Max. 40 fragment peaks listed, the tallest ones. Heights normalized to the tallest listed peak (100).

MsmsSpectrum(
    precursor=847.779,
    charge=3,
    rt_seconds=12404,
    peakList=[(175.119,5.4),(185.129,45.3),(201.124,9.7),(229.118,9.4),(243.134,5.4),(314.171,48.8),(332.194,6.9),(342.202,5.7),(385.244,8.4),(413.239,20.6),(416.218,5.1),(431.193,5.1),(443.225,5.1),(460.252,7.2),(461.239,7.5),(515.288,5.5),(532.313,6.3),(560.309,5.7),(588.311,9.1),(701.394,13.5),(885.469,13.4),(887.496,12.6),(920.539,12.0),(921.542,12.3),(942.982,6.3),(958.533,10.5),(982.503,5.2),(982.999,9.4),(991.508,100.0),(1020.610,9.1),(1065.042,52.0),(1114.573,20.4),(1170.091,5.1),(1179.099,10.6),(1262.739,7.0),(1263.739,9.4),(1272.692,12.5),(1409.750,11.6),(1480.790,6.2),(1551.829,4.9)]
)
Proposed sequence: ALEVFPDFAAAHSNLASVLQQQGK
How sure: 0.90
Calculated mass: 2540.3023 Da
Explained intensity: 87%
Cleavages seen: 16 of 23
Organism: Drosophila melanogaster
Order taken from the database: A1-L2, F8-A9, S13-L15, S17-V18, Q22-K24
Peak labels:
185.13 → b2
201.12 → int EV-CO
229.12 → int EV
243.13 → int LE
314.17 → b3
332.19 → y3
342.20 → int LEV
385.24 → a4
413.24 → b4
431.19 → int PDFA
443.23 → y4-NH3
460.25 → y4
532.31 → a5
560.31 → b5
588.31 → y5
701.39 → y6
885.47 → y17 2+
887.50 → y8
942.98 → y18 2+
958.53 → y9
982.50 → y19-H2O 2+
983.00 → y19-NH3 2+
991.51 → y19 2+
1065.04 → y20 2+
1114.57 → y21 2+
1170.09 → y22-H2O 2+
1179.10 → y22 2+
1272.69 → y12
1409.75 → y13
1480.79 → y14
1551.83 → y15

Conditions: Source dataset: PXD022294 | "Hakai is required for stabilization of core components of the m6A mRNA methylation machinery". The biological source of the sample is Drosophila melanogaster. Recorded for this sample: strain: S2R+; material: cells; genotype: control knockdown (lacZ dsRNA). Digestion: trypsin. The spectra come from Q Exactive Plus, and fragmentation was by HCD.